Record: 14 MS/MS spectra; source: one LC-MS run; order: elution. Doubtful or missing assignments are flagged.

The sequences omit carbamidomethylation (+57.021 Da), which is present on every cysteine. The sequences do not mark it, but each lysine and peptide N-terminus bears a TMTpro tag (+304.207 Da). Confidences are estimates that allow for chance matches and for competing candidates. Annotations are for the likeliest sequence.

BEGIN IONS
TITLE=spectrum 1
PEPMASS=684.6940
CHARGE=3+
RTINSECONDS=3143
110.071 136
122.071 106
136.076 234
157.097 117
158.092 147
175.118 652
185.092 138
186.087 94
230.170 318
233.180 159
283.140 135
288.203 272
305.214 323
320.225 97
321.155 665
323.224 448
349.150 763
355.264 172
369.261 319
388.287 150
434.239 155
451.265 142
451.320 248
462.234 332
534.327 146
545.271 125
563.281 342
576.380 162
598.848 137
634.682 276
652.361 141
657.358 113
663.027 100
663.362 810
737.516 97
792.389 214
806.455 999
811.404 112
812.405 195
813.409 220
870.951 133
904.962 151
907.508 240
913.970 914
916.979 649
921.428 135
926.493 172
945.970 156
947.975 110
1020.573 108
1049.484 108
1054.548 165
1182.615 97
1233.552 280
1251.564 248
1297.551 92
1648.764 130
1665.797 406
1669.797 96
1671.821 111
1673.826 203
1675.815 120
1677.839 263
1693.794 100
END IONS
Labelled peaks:
663.362,b5^2+
321.155,y2-NH3
175.118,y1
563.281,y4-NH3
305.214,tag ion
369.261,b1^2+
1251.564,y9-CH4SO
136.076,immonium Y
792.389,y6-CH4SO
434.239,y3-NH3
158.092,y1-NH3
534.327,b3^2+
451.265,y3
598.848,b4^2+
921.428,y7-CH4SO
1049.484,y8-CH4SO
737.516,b1
1297.551,y9-H2O
Top candidate: KW[+15.9949]QEEM[+15.9949]ELYR
P(correct): 65%
Competing matches: n/a
Precursor neutral mass: 2051.060 Da

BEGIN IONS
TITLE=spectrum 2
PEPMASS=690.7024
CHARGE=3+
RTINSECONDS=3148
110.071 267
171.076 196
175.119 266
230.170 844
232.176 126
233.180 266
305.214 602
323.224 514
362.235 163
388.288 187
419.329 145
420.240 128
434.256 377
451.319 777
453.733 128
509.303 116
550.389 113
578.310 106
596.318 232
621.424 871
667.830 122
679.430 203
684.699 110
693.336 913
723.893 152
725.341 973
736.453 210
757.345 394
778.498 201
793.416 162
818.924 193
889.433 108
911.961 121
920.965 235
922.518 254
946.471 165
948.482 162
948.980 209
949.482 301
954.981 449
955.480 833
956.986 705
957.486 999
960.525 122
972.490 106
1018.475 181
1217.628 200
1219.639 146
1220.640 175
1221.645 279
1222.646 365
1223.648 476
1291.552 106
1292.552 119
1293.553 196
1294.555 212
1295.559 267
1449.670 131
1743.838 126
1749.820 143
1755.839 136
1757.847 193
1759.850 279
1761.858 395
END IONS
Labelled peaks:
725.341,b11^2+
693.336,b4
621.424,y3
451.319,y1
305.214,tag ion
434.256,b1
922.518,y6
736.453,y4
818.924,y13^2+
1018.475,b7-NH3
1449.670,b11
453.733,b6^2+
667.830,b10^2+
684.699,p-H2O^3+
889.433,b6-NH3
578.310,b3
Top candidate: ESGN[+0.9840]GRELGEDGLK
P(correct): 99%
Competing matches: n/a
Molecular formula: C74[13C]14H146N20[15N]4O32 | Share of listed intensity explained: 32% | Bonds covered: 8 of 13 | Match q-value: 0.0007 | From protein: Aldehyde dehydrogenase X, mitochondrial (ALDH1B1, P30837) | Precursor neutral mass: 2069.085 Da

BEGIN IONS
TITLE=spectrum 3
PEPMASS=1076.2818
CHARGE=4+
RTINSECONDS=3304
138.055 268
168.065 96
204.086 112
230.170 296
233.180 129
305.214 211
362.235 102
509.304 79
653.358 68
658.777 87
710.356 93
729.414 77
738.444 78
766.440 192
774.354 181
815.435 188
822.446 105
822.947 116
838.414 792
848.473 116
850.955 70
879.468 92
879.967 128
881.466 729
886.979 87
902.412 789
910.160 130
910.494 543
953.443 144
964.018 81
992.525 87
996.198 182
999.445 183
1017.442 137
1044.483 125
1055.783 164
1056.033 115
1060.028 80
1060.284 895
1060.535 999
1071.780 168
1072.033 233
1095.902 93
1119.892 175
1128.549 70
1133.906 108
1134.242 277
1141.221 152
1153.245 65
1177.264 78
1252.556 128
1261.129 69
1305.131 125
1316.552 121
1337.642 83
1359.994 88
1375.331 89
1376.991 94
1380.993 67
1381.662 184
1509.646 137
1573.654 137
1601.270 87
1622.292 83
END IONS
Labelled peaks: -
Top candidate: none found
Precursor neutral mass: 4301.098 Da

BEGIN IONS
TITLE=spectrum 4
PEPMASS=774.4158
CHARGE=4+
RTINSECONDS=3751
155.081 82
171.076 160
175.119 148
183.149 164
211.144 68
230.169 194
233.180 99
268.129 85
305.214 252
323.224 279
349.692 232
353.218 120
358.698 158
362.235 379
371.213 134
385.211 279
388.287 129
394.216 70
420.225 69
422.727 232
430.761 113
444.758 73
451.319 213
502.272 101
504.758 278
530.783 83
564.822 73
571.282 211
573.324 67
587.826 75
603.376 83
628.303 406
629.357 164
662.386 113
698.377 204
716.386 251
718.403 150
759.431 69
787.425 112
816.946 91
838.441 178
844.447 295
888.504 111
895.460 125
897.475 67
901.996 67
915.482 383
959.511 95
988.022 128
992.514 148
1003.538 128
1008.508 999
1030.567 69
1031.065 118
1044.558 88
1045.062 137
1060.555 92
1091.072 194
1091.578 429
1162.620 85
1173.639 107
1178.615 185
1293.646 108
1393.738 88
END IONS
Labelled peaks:
1008.508,y10
1091.578,b18-H2O^2+
628.303,y6
915.482,b8
362.235,b1
844.447,b7
504.758,y10^2+
305.214,tag ion
716.386,b5
571.282,y5
698.377,b5-H2O
1178.615,y12
838.441,y8
183.149,PI-CO internal
629.357,b4
171.076,P[+15.9949]G internal
718.403,P[+15.9949]GKD internal
175.119,y1
895.460,y9
787.425,b6
888.504,P[+15.9949]GKDGL internal
816.946,b12^2+
268.129,PP[+15.9949]G internal
603.376,P[+15.9949]GK internal
155.081,GP internal
759.431,b11^2+
211.144,PI internal
901.996,b14^2+
897.475,b8-H2O
Top candidate: GPP[+15.9949]GSAGAP[+15.9949]GKDGLNGLP[+15.9949]GPIGP[+15.9949]P[+15.9949]GP[+15.9949]R
P(correct): 70%
Competing matches: n/a
Precursor neutral mass: 3093.634 Da

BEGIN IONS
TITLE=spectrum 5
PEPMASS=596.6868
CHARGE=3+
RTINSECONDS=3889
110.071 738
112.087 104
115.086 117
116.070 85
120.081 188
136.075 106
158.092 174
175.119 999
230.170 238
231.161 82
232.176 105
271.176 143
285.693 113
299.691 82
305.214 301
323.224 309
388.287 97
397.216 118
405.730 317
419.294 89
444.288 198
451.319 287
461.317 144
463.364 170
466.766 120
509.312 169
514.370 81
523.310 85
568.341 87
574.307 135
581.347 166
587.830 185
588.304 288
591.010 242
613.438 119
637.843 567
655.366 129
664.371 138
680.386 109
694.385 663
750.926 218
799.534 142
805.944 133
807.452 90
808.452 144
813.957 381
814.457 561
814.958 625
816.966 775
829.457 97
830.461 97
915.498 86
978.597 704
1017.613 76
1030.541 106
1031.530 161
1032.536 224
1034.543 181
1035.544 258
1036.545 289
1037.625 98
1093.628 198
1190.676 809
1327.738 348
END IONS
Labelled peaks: -
Top candidate: unidentified
Precursor neutral mass: 1787.039 Da

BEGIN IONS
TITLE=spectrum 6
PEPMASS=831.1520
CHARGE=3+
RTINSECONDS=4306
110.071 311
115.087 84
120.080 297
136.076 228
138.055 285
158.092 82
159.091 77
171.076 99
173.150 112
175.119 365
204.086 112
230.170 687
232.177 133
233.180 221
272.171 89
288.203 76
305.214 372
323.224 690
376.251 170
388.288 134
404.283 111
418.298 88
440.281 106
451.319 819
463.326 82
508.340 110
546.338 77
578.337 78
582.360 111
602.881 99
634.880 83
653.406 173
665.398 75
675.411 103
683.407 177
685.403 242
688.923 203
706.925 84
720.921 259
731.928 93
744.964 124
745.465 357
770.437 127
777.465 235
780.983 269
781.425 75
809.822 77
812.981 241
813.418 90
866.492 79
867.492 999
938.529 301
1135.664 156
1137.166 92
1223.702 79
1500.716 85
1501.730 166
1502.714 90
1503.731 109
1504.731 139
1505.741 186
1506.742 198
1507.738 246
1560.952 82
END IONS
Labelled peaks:
867.492,y5
451.319,y1
305.214,tag ion
938.529,y6
720.921,b7^2+
685.403,b6^2+
812.981,b9^2+
777.465,b8^2+
683.407,y3
770.437,y4
582.360,y2
634.880,b5^2+
1560.952,b9-CH4SO
1223.702,y9
578.337,b4^2+
809.822,p-CH4SO^3+
665.398,y3-H2O
Top candidate: M[+15.9949]QKE[+14.0157]ITALAPSTMK
P(correct): 90%
Competing matches: n/a
Molecular formula: C91[13C]21H194N20[15N]6O31S2 | Share of listed intensity explained: 35% | Bonds covered: 10 of 13 | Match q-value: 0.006 | Precursor neutral mass: 2490.434 Da

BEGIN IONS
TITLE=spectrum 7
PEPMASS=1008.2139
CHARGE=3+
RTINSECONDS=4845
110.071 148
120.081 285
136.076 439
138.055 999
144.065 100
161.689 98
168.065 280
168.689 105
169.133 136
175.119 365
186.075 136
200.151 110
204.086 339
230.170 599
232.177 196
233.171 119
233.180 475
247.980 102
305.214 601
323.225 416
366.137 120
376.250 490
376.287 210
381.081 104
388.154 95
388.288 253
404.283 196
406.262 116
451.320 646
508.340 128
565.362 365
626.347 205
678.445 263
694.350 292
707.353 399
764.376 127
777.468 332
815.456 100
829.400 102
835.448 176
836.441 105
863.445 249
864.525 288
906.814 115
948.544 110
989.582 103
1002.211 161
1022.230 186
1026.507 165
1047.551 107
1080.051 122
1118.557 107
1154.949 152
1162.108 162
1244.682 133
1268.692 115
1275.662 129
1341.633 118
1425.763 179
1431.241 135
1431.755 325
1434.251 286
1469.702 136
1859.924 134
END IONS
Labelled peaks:
451.320,y1
305.214,tag ion
136.076,immonium Y
707.353,b4
565.362,y2
777.468,y7^2+
864.525,y4
678.445,y3
863.445,b6
835.448,a6
1026.507,b7
1002.211,p-H2O^3+
1469.702,b11
764.376,b5
1080.051,b14^2+
406.262,b1
948.544,y10^2+
Top candidate: TEGDGVYTLNN[+0.9840]EKQWINK
P(correct): 75%
Competing matches: TEGDGVYTLN[+0.9840]NEKQWINK (prob. 20%)
The doubt is over which residue is modified.
From protein: Haptoglobin (HP, P00738) | Precursor neutral mass: 3021.620 Da

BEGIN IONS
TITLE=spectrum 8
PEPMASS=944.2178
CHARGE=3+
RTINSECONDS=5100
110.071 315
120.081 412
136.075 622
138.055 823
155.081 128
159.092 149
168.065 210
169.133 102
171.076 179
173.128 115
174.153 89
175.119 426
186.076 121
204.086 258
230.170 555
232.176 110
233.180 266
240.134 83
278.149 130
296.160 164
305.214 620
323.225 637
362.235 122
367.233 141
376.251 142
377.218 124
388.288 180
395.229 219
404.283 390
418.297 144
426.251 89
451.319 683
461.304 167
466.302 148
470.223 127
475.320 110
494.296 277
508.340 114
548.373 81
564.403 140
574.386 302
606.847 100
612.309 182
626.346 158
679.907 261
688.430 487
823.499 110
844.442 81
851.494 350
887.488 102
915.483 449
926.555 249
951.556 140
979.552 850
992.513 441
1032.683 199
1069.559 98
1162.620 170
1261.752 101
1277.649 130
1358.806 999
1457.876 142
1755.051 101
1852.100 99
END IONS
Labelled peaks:
1358.806,y10
979.552,b6
136.075,immonium Y
305.214,tag ion
688.430,b4
175.119,y1
404.283,b1
851.494,b5
574.386,b3
494.296,PPTVV internal
679.907,y10^2+
926.555,y15^2+
395.229,PPTV internal
461.304,b2
296.160,PPT internal
1457.876,y11
951.556,a6
278.149,PPT-H2O internal
823.499,a5
1261.752,y9
1755.051,y14
1852.100,y15
Top candidate: VGINYQPPTVVPGGD[+14.0157]LAKVQR
P(correct): 65%
Competing matches: n/a
Precursor neutral mass: 2829.632 Da

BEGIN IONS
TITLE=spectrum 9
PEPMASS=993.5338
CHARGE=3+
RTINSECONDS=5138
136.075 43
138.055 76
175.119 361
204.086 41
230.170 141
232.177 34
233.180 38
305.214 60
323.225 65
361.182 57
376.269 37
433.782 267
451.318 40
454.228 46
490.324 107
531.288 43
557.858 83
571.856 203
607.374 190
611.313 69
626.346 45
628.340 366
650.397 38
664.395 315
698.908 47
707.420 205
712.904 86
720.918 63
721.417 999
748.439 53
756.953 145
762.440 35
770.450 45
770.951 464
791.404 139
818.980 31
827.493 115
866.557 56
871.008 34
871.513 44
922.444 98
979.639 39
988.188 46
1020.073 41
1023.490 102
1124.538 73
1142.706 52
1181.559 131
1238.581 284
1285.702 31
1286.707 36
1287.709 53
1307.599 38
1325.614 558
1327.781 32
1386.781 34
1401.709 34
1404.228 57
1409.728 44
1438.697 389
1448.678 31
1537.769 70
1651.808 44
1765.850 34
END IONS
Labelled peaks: -
Top candidate: no confident match
Precursor neutral mass: 2977.580 Da

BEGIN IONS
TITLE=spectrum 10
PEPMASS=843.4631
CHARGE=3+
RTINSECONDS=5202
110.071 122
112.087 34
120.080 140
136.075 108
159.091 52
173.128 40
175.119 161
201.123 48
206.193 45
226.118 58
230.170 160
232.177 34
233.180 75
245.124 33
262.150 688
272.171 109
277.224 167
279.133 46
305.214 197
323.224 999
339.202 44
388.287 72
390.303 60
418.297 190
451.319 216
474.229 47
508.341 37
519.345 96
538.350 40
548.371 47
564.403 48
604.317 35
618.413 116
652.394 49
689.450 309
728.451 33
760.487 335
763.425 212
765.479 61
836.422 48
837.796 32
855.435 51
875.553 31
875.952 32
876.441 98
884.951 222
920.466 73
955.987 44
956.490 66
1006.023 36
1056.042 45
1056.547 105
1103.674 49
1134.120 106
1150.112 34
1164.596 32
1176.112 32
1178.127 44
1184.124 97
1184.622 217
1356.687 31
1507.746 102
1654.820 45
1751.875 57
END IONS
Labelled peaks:
262.150,y2
760.487,b5
689.450,b4
884.951,y17^2+
305.214,tag ion
418.297,b1
175.119,y1
120.080,immonium F
618.413,b3
1134.120,b20^2+
1056.547,y21^2+ isotope
876.441,y17-NH3^2+
519.345,b2
920.466,y18^2+
956.490,y19^2+ isotope
390.303,a1
1751.875,y17-NH3
855.435,y7-NH3
836.422,y16^2+
201.123,TV internal
474.229,y4
1056.042,y21^2+
1654.820,y16-NH3
339.202,VAAP internal
955.987,y19^2+
173.128,TV-CO internal
112.087,immonium R-NH3
245.124,y2-NH3
875.952,y17-H2O^2+
1356.687,y12-NH3
Top candidate: LTVAAPPSGGPGFLSIERPDSR
P(correct): 90%
Competing matches: n/a
Molecular formula: C106[13C]7H183N29[15N]2O34 | Share of listed intensity explained: 50% | Bonds covered: 9 of 21 | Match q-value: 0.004 | Precursor neutral mass: 2527.367 Da

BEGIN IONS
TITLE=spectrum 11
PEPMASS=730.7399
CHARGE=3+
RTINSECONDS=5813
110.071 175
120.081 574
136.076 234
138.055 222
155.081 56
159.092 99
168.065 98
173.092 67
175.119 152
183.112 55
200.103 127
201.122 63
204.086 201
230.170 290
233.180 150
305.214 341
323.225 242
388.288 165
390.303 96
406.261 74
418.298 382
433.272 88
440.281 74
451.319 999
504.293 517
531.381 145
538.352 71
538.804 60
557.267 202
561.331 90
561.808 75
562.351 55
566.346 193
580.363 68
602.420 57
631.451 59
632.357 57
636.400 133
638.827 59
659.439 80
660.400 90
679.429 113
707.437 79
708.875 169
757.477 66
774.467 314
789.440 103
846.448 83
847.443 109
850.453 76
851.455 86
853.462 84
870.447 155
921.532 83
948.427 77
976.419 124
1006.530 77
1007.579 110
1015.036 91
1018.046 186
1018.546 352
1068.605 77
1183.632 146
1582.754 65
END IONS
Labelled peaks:
451.319,y1
120.081,immonium F
504.293,y6^2+
418.298,b1
305.214,tag ion
774.467,b4
566.346,y2
708.875,y9^2+
870.447,b12^2+
1183.632,b7
531.381,b2
679.429,y3
1007.579,y6
390.303,a1
921.532,b5
659.439,b3
1068.605,b6
561.808,y7^2+
631.451,a3
Top candidate: LLQDFFN[+0.9840]GRDLN[+0.9840]K
P(correct): 99%
Competing matches: n/a
Molecular formula: C87[13C]14H158N20[15N]4O29 | Share of listed intensity explained: 47% | Bonds covered: 10 of 12 | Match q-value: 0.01 | From protein: Heat shock 70 kDa protein 1A (HSPA1A, P0DMV8) | Precursor neutral mass: 2189.198 Da

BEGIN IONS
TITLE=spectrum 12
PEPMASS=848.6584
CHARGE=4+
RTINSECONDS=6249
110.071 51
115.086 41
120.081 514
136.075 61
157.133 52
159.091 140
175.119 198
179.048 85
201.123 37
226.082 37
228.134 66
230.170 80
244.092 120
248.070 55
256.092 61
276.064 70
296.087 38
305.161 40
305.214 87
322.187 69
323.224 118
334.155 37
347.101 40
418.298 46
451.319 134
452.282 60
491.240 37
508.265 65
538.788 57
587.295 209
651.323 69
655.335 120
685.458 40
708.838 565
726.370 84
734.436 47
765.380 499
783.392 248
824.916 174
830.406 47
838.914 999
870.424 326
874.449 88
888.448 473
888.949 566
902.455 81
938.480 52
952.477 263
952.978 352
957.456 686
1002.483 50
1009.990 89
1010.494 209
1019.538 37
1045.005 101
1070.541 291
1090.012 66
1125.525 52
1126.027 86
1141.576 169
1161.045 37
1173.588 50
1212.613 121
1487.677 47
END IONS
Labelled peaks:
838.914,b11^2+
957.456,y8
888.949,b12^2+ isotope
708.838,b9^2+
120.081,immonium F
765.380,b10^2+
888.448,b12^2+
952.978,b13^2+ isotope
870.424,y7
1070.541,y9
952.477,b13^2+
783.392,y6
587.295,b7^2+
1010.494,b14^2+ isotope
175.119,y1
1141.576,y10
159.091,immonium W
1212.613,y11
244.092,DQ internal
655.335,y4
1009.990,b14^2+
305.214,tag ion
1126.027,b16^2+ isotope
726.370,y5
902.455,b5
276.064,N[+0.9840]C internal
322.187,y2
651.323,b8^2+
228.134,VQ internal
1090.012,b15^2+
508.265,y3
452.282,b1
248.070,N[+0.9840]C-CO internal
1125.525,b16^2+
1173.588,b7
1487.677,y13
347.101,N[+0.9840]CA internal
305.161,y2-NH3
491.240,y3-NH3
334.155,FW internal
1161.045,b17^2+
201.123,LS internal
Top candidate: FSTFDRDQDLFVQN[+0.9840]CAALSSGAFWFR picked at isotope +1
P(correct): 85%
Competing matches: n/a
Molecular formula: C148[13C]7H221N37[15N]2O45S | Share of listed intensity explained: 85% | Bonds covered: 21 of 25 | From protein: Microfibril-associated glycoprotein 4 (MFAP4, P55083) | Precursor neutral mass: 3390.604 Da (M+1 peak)

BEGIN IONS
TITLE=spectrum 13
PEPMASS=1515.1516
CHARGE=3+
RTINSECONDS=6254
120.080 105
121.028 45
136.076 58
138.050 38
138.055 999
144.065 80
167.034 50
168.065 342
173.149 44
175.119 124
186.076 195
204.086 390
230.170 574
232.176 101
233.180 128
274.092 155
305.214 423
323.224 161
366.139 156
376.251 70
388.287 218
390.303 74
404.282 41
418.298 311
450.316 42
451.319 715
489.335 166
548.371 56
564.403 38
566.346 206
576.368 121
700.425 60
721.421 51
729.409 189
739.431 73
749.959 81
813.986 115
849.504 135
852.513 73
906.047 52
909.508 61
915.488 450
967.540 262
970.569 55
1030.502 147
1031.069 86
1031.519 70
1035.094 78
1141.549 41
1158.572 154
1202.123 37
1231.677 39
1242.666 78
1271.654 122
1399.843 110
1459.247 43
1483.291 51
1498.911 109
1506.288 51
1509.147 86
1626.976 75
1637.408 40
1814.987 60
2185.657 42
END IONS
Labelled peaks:
451.319,y1
915.488,y4
305.214,tag ion
418.298,b1
967.540,b6
566.346,y2
729.409,y3
489.335,b2
1158.572,y6
849.504,b10^2+
1271.654,y7
576.368,b3
813.986,b9^2+
1399.843,b7
1498.911,b8
1509.147,p-H2O^3+
749.959,b8^2+
1242.666,b17^2+
1035.094,b13^2+
1626.976,b9
390.303,a1
739.431,b4
852.513,b5
909.508,y9^2+
1814.987,b24^2+
700.425,b7^2+
136.076,immonium Y
548.371,a3
970.569,b12^2+
906.047,b11^2+
721.421,b4-H2O
1459.247,y19^2+
1141.549,y6-NH3
Top candidate: LASYLDKVQALEEANN[+0.9840]DLENKIQDWYDK
P(correct): 35%
Competing matches: LASYLDKVQALEEAN[+0.9840]NDLENKIQDWYDK (prob. 35%); LASYLDKVQALEEANNDLENKIQDWYDK picked at isotope +1 (prob. 15%)
From protein: Keratin, type I cytoskeletal 9 (KRT9, P35527) | Precursor neutral mass: 4542.433 Da

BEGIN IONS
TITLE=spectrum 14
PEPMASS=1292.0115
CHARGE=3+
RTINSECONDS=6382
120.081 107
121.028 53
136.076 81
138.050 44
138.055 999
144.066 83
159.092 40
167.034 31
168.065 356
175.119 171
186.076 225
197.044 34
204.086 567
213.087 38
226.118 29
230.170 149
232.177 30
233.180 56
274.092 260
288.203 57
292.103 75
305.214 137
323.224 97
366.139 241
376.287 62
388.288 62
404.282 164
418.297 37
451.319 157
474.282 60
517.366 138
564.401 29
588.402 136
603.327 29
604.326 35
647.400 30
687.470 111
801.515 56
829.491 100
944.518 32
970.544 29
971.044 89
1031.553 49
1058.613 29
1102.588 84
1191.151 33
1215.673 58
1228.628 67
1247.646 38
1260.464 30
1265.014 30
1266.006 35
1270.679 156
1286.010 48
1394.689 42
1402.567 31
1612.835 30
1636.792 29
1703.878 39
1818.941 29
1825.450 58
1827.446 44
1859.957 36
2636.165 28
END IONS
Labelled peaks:
175.119,y1
404.282,b1
517.366,b2
305.214,tag ion
588.402,b3
687.470,b4
829.491,y6
971.044,y13^2+ isotope
1102.588,y9
136.076,immonium Y
376.287,a1
474.282,y3
1215.673,y10
288.203,y2
801.515,b5
1031.553,y8
1286.010,p-NH3^3+
159.092,immonium W
604.326,y4 isotope
944.518,y7
970.544,y13^2+
1058.613,b7
603.327,y4
Top candidate: VLAVNQENEQLM[+15.9949]EDYEKLASDLLEWIR picked at isotope +1
P(correct): 98%
Competing matches: n/a
Molecular formula: C159[13C]14H276N38[15N]4O55S | Share of listed intensity explained: 28% | Bonds covered: 16 of 26 | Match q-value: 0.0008 | From protein: Alpha-actinin-1 (ACTN1, P12814) | Precursor neutral mass: 3873.013 Da (M+1 peak)

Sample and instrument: The biological source of the sample is Homo sapiens. Peptides were produced with trypsin as the protease. MS/MS on Orbitrap Exploris 480, fragmentation by HCD.